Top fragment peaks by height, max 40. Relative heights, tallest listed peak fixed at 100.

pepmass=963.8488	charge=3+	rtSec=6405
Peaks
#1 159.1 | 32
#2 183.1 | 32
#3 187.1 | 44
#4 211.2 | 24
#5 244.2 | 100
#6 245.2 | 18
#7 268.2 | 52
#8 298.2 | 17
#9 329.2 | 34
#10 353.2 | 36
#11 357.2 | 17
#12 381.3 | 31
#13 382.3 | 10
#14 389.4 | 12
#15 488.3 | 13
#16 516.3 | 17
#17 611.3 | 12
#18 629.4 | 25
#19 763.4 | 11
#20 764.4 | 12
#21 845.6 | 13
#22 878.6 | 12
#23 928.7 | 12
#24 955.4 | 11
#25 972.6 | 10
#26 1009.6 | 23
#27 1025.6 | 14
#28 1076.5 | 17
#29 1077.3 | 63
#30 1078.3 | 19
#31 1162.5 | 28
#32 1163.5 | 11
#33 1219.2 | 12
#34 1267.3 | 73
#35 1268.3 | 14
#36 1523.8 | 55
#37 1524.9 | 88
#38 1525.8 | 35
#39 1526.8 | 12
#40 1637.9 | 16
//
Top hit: SVGLPIGLPLSSMIPYTHFDVQFLEK isolated at M+1 (80%)
Fragment annotation: 389.4 y3 +LEK; 763.4 y6 +VQF; 878.6 y7 +D; 1025.6 y8 +F; 1162.5 y9 +H; 1523.8 y12 +PYT; 1076.5 y18++; 187.1 b2 +SV; 244.2 b3 +G; 357.2 b4 +L; 159.1 a2; 329.2 a4; 1163.5 y9 isotope

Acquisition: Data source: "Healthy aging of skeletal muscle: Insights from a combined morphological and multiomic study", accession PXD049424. Source organism: Homo sapiens. The sample: material: skeletal muscle biopsy; clinical group: healthy (no neuromuscular disorder); extract: whole tissue protein lysate, tryptic digest. The digestion used trypsin. MS/MS on Orbitrap Fusion Lumos, fragmentation by HCD. Fragment masses are of low resolution, good to about 0.5 m/z.